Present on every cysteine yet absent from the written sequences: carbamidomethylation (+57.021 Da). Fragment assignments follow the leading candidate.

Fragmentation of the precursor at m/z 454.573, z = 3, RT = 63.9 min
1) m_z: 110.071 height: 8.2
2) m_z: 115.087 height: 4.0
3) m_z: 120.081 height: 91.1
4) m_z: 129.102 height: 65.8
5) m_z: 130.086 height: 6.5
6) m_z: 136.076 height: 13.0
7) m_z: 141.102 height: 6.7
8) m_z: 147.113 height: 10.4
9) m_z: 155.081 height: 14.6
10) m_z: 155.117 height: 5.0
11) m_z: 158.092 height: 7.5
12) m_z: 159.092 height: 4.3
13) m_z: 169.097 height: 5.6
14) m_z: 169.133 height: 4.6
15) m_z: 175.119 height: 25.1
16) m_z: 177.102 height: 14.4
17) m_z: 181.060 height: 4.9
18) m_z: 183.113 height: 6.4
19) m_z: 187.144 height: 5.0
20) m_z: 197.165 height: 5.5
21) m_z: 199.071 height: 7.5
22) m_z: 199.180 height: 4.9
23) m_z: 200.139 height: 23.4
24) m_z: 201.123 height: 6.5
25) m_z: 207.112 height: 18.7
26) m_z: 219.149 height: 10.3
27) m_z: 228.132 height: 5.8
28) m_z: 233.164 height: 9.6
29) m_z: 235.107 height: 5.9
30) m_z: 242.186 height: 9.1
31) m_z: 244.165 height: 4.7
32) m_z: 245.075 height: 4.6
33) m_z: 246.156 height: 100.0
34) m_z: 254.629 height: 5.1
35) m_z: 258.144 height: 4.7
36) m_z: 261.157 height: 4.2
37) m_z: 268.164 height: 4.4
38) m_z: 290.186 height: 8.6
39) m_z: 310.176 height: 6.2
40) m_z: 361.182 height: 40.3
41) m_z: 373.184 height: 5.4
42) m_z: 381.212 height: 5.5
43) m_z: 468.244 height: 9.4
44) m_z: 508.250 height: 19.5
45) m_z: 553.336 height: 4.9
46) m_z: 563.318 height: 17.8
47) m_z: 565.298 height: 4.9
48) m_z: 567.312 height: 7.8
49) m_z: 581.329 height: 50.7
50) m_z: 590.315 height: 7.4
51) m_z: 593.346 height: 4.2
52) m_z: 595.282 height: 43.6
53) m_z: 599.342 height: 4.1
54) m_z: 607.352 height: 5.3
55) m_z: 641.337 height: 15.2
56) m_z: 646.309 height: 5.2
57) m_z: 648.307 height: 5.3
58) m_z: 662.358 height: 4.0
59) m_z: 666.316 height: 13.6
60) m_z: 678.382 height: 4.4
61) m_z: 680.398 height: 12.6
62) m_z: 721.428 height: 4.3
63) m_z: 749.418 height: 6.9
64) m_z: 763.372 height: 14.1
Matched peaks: immonium F 120.081, int(PA-CO) 141.102, y1-NH3 158.092, int(PA) 169.097, y1 175.119, int(SF-CO) 207.112, int(SF) 235.107, int(LK) 242.186, b2 245.075, y2 246.156, y4++ 254.629, y3 361.182, y7-H2O++ 373.184, b4-H2O 468.244, y4 508.250, b5-H2O 581.329, y5 595.282, b5 599.342, y6-H2O 648.307, y6 666.316, b6-H2O 678.382, b7-H2O 749.418, y7 763.372
Putative IDs:
#1 EDLKLPASFDAR (99%)
Molecular formula: C60H96N16O20
Matched intensity: 57%
Backbone bonds with an ion: 8 of 11
Protein: Cathepsin B (CTSB, P07858)
Location: 76-87
Protein's organism: Homo sapiens
Observed mass: 1360.697 Da
Peptide ends: one end was not made by the enzyme

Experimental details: Species sampled: Homo sapiens. Sample details: strain: LN308 glioblastoma cell line; material: conditioned medium (secretome); medium: serum-free DMEM; extract: ethanol-precipitated proteins, tryptic digest. Proteolysis: trypsin. Setup: Q Exactive, HCD.